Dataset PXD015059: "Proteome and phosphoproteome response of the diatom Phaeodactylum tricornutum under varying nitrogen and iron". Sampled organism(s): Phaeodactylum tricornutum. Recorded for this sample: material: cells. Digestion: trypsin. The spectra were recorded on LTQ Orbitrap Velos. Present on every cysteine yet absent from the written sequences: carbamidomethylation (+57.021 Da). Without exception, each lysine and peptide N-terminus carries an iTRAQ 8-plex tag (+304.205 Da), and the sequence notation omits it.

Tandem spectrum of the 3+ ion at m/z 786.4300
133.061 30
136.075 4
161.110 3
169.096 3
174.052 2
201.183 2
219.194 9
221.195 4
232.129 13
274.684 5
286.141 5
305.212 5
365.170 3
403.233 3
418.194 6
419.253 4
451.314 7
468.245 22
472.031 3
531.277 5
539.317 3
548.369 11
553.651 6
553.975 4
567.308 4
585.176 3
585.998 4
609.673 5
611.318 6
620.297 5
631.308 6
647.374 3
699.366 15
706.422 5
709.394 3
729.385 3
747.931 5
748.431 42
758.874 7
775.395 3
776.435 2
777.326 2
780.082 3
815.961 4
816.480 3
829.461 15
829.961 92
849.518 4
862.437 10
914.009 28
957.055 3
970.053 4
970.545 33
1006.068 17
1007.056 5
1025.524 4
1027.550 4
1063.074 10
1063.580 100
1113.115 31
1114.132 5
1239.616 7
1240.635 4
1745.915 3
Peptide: TIQEGETKYPAIADVN [99%]
Modified residues: only the fixed ones
Chemical formula: C90[13C]14H169N25[15N]2O34
Mass error: -2.3 ppm
Explained intensity: 68%
Source protein: PDEase domain-containing protein (PHATRDRAFT_bd1656, B7S419)
Protein positions: 575-590
Taxon: Phaeodactylum tricornutum
Neutral mass: 2356.268 Da
Assignments:
y1: 133.061
y2: 232.129
y4: 418.194
y5: 531.277
y7: 699.366
y8: 862.437
b8(2+): 748.431
b9(2+): 829.961
b11(2+): 914.009
b12(2+): 970.545
b13(2+): 1006.068
b14(2+): 1063.580
b15(2+): 1113.115
int. PA: 169.096
int. ADV: 286.141
int. PAIAD: 468.245
imm. Y: 136.075
cleaved tag: 305.212